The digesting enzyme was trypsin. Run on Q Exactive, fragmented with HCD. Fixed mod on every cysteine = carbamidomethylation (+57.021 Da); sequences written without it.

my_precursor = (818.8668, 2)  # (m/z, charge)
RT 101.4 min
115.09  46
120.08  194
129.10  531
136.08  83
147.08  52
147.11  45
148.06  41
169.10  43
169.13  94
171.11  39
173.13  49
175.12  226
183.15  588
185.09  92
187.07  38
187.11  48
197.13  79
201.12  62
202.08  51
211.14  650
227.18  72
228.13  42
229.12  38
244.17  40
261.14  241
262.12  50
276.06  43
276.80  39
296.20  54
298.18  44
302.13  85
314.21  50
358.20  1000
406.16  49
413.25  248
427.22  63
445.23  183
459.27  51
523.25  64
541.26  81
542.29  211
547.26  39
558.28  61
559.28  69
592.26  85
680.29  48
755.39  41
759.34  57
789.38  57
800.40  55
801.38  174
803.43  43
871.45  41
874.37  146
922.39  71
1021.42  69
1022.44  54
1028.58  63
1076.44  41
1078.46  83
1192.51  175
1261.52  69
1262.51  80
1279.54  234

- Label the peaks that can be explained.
  120.08 = immonium F, 148.06 = y1, 183.15 = PL-CO internal, 185.09 = SP internal, 187.07 = EG internal, 201.12 = VE-CO internal, 202.08 = NS internal, 211.14 = PL internal, 229.12 = VE internal, 261.14 = y2, 276.06 = CD internal, 298.18 = SPL internal, 358.20 = y3, 413.25 = b5, 427.22 = y4-H2O, 445.23 = y4, 541.26 = y5-H2O, 542.29 = b6, 559.28 = y5, 680.29 = b14-NH3++, 759.34 = b8, 874.37 = b9, 1021.42 = b10, 1078.46 = b11, 1192.51 = b12, 1261.52 = b13-H2O, 1262.51 = b13-NH3, 1279.54 = b13

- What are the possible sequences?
  1. GGAKVEGCDFGNSPLE (almost certain)

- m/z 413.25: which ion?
  m/z 413.25 = b5; the first 5 residues (GGAKV), charge 1+.

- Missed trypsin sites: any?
  Yes: after K4 (1 in all).